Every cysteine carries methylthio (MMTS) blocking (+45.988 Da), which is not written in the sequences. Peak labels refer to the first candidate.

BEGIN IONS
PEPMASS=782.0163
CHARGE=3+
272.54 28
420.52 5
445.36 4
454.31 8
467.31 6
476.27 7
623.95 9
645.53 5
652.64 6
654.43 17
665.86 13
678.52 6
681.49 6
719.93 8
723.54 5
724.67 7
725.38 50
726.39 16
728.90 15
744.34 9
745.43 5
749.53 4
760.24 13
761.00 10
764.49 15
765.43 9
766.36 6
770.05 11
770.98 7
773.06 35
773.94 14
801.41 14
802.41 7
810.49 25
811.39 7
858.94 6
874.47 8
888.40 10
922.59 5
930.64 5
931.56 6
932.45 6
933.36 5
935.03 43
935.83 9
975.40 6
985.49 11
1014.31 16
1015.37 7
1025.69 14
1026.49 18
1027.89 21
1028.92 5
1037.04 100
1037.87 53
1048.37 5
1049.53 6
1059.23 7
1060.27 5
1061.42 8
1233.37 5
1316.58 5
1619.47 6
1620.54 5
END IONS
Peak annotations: 725.38 is y7 | 888.40 is y8 | 1233.37 is y11 | 665.86 is y12(2+) | 760.24 is y14(2+) | 935.03 is y17(2+) | 623.95 is y17(3+) | 985.49 is y18(2+) | 1049.53 is y19(2+) | 476.27 is b4 | 1014.31 is b9 | 654.43 is b12(2+) | 728.90 is b13(2+) | 1619.47 is b14 | 810.49 is b14(2+) | 858.94 is b15(2+) | 1037.04 is b19(2+) | 467.31 is y4-NH3 | 645.53 is b12-H2O(2+) | 719.93 is b13-H2O(2+) | 801.41 is b14-H2O(2+) | 1027.89 is b19-H2O(2+) | 726.39 is y7 isotope | 1015.37 is b9 isotope | 1620.54 is b14 isotope
First choice: CPQTPRPTSPPVCYPGSPDPR
P(correct): 0.99
Not ruled out: none close
PTMs: only the fixed ones | Chemical formula: C99H154N28O30S4 | Precursor mass error: +0.1 ppm | Share of listed intensity explained: 53% | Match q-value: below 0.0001 | Protein match: ZP domain-containing protein (BEMITA_LOCUS5886, A0A9P0AB02) | Observed mass: 2343.027 Da | Stretches of unproven order: C1-P2, P5-P7, T8-S9, P11-V12, G16-D19, P20-R21

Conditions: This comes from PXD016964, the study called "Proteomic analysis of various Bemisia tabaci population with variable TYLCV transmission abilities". Material from Bemisia tabaci was analysed. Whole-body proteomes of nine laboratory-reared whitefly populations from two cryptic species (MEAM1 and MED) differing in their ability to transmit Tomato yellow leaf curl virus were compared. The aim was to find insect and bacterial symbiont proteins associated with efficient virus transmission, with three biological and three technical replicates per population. The sample: material: whole adult insects; medium: cotton seedlings. Digested with trypsin. MS used: LTQ Orbitrap Velos. Low-resolution MS/MS; allow 0.5 m/z on fragment masses.